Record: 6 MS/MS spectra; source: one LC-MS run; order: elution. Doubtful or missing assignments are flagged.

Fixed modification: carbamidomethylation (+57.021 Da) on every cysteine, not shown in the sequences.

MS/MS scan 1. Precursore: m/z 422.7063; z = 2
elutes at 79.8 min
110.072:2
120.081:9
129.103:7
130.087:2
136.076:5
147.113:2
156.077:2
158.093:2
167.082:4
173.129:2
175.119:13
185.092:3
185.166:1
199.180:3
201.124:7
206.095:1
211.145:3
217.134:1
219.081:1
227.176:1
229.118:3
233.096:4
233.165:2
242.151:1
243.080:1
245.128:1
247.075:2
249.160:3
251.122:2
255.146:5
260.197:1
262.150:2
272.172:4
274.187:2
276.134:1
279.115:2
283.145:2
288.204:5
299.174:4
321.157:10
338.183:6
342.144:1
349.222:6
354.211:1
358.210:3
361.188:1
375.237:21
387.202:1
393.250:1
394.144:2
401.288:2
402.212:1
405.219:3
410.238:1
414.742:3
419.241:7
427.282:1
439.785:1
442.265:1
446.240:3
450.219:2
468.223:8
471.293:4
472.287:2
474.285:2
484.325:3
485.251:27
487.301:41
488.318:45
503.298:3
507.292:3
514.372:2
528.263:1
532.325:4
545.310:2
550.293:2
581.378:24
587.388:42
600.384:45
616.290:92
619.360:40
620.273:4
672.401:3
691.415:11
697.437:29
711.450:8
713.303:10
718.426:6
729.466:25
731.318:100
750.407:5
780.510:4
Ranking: none found
Neutral mass: 843.398 Da

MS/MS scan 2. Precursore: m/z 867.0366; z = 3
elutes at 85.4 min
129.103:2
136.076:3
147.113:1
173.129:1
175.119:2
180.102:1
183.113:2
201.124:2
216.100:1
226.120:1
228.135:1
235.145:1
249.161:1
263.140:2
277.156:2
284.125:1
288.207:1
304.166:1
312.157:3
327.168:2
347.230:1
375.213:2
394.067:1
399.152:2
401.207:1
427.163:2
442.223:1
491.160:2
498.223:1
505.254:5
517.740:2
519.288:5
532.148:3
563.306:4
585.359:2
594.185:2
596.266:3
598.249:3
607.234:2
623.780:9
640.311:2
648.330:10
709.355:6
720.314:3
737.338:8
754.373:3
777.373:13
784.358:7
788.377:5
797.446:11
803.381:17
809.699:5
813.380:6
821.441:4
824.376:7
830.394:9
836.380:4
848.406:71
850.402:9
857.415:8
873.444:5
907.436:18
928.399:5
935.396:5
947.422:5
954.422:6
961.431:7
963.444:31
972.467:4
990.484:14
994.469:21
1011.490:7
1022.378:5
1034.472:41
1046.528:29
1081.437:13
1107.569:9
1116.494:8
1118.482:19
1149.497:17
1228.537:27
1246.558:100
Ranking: no peptide assigned
Neutral mass: 2598.088 Da

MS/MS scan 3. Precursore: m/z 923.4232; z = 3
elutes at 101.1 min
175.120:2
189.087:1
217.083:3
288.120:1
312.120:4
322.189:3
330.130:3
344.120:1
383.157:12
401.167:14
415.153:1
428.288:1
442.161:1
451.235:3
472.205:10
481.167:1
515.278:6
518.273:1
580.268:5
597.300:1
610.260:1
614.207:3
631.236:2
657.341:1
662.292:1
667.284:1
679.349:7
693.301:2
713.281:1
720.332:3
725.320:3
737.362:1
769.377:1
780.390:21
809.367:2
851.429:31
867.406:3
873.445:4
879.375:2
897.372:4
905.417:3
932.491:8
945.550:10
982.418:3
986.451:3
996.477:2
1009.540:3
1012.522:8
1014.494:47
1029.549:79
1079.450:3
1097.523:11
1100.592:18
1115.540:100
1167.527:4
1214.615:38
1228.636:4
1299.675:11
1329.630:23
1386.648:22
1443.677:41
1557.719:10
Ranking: none found
Neutral mass: 2767.248 Da

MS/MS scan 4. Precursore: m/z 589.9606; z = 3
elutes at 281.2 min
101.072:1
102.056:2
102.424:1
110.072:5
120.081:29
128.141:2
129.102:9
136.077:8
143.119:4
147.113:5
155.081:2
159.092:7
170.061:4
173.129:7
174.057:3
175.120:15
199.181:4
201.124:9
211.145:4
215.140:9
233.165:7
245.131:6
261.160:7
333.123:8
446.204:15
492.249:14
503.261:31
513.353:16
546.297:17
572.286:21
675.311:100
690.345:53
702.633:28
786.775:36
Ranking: no reliable match
Neutral mass: 1766.860 Da

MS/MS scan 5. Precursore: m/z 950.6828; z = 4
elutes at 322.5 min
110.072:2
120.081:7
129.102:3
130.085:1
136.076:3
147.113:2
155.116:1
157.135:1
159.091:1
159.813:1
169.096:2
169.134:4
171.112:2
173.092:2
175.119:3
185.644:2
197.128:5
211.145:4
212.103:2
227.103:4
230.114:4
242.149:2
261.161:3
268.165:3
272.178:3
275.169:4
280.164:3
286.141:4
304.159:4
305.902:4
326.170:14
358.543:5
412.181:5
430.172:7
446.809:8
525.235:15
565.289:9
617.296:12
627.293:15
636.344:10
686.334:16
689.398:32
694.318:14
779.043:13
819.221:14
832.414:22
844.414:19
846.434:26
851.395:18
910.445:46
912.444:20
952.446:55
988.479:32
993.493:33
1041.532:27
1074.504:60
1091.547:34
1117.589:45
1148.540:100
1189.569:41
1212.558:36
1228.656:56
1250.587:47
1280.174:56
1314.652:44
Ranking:
#1 TQSENTADDPLDAFM[Oxidation]TALESEAKEELDAAKEEER | 60%
Neutral mass: 3798.702 Da
Ions assigned: {"175.119": "y1", "304.159": "y2", "832.414": "y7", "1189.569": "y10", "988.479": "y17 2+", "1074.504": "y19 2+", "230.114": "b2", "1212.558": "y21-H2O 2+", "212.103": "b2-H2O", "120.081": "immonium F"}

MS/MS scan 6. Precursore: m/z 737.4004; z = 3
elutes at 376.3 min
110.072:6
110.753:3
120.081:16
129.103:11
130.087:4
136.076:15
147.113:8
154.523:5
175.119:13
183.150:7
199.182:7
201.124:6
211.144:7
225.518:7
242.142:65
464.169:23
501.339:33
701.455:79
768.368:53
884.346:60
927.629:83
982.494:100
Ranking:
#1 STATECAYVASAALLSLGALLK | 60%
Neutral mass: 2209.179 Da
Ions assigned: {"147.113": "y1", "501.339": "y5", "701.455": "y7", "927.629": "y9", "884.346": "b8", "129.103": "y1-H2O", "130.087": "y1-NH3", "201.124": "internal LS", "136.076": "immonium Y"}

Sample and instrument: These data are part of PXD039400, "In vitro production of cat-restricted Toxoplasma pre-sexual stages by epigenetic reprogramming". Species in the dataset: Homo sapiens and Toxoplasma gondii RH. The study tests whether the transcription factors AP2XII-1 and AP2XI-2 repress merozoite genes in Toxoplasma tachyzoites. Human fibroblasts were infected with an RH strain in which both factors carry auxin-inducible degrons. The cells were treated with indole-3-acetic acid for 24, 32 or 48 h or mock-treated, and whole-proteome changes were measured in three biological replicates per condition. Conditions of this sample: strain: RH AP2XII-1 mAID / AP2XI-2 mAID; material: infected human foreskin fibroblast cells; genotype: AP2XII-1 and AP2XI-2 conditional double knockdown (auxin-inducible degron); treatment: indole-3-acetic acid (AP2 depletion); time: 48 h; medium: DMEM with 10% fetal bovine serum. The proteins underwent trypsin digestion. The spectra were recorded on Q Exactive HF.